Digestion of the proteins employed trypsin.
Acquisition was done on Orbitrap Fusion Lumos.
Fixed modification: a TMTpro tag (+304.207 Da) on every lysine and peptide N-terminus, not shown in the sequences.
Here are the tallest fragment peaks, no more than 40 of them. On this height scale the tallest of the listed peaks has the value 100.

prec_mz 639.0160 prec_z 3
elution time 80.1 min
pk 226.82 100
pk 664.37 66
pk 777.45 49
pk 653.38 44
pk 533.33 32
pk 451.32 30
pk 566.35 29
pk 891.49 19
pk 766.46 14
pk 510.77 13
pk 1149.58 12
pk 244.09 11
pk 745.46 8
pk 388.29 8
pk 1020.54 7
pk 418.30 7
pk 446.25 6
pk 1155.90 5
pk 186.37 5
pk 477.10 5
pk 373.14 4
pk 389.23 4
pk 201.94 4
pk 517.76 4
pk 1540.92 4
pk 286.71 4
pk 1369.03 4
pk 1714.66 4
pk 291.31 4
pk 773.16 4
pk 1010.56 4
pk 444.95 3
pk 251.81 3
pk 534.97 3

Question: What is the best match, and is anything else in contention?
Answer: LDMLNEELSDK - confident

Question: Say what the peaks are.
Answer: 451.32 = y1 +K | 566.35 = y2 +D | 653.38 = y3 +S | 766.46 = y4 +L | 418.30 = b1 +L | 533.33 = b2 +D | 664.37 = b3 +M | 777.45 = b4 +L | 891.49 = b5 +N | 1020.54 = b6 +E | 1149.58 = b7 +E | 244.09 = int(NE) | 373.14 = int(NEE)

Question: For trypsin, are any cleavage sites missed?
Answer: Zero.